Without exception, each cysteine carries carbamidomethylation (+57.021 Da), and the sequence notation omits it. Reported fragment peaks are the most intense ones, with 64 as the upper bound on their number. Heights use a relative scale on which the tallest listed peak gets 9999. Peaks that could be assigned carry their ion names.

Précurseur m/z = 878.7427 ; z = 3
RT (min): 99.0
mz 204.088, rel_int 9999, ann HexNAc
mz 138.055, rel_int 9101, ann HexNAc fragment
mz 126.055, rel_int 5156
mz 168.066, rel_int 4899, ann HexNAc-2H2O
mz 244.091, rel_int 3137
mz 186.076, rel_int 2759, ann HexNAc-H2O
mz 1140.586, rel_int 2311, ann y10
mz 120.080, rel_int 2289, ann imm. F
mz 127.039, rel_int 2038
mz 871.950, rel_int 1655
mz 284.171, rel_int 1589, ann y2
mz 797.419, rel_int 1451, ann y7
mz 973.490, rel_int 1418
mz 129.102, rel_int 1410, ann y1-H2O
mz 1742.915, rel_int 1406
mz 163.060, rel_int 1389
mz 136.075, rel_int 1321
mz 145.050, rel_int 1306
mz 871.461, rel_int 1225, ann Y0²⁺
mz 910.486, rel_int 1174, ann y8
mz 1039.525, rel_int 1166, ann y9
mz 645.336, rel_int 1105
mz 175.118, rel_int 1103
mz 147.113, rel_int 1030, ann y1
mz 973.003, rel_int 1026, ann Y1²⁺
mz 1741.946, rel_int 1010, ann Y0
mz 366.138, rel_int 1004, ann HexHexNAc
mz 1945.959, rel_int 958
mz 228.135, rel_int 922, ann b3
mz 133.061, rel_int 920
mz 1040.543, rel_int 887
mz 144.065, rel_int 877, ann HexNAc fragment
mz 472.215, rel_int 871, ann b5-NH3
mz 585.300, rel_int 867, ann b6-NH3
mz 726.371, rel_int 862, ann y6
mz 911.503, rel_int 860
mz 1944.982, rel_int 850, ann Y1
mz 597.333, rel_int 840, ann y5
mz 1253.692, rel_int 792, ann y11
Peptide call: GLGFN[Glycan:HexNAc2Hex3]LTELAEAEIHK - 0.90
Molecular formula: C112H180N22O50
Share of listed intensity explained: 67%
Protein match: Alpha-1-antiproteinase (SERPINA1, P34955)
Residues: 101-116
Measured neutral mass: 2633.206 Da
Order not shown by the fragments: G1-G3, F4-N5, A12-I14

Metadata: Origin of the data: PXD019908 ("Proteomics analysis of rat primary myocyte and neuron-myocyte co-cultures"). The sample under study is from Rattus norvegicus. For digestion, trypsin was used. Instrument = Q Exactive.